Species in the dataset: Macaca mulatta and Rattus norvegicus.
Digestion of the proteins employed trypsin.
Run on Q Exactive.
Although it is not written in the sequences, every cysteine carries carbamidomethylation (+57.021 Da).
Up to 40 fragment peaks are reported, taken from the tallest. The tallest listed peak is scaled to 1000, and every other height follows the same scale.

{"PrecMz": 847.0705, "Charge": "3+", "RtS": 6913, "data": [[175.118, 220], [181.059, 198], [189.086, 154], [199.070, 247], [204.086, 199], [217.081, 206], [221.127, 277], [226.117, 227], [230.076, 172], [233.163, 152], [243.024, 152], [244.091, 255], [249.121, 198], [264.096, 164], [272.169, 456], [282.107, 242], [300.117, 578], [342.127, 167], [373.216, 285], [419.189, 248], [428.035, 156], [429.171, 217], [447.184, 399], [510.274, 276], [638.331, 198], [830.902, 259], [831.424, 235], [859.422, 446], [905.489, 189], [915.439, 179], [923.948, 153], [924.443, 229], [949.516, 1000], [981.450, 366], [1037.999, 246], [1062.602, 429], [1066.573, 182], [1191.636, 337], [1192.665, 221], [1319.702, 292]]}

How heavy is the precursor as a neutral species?
(m/z − 1.00728) × 3 = 2538.190 Da.

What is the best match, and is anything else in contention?
ESTFLDEGPDEQEITPLQHTPR, probability 0.99

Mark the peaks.
y1 at 175.118, a2 at 189.086, b2-H2O at 199.070, b2 at 217.081, internal TF-CO at 221.127, internal TF at 249.121, y2 at 272.169, b3-H2O at 300.117, internal PDE at 342.127, y3 at 373.216, b4-H2O at 447.184, y4 at 510.274, y5 at 638.331, y14(2+) at 830.902, y15(2+) at 859.422, y16-NH3(2+) at 915.439, y16(2+) at 923.948, y16(2+)+i at 924.443, y8 at 949.516, y17(2+) at 981.450, y18(2+) at 1037.999, y9 at 1062.602, y10 at 1191.636, y11 at 1319.702

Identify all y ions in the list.
y1, y2, y3, y4, y5, y8, y9, y10, y11, y14, y15, y16, y17 and y18.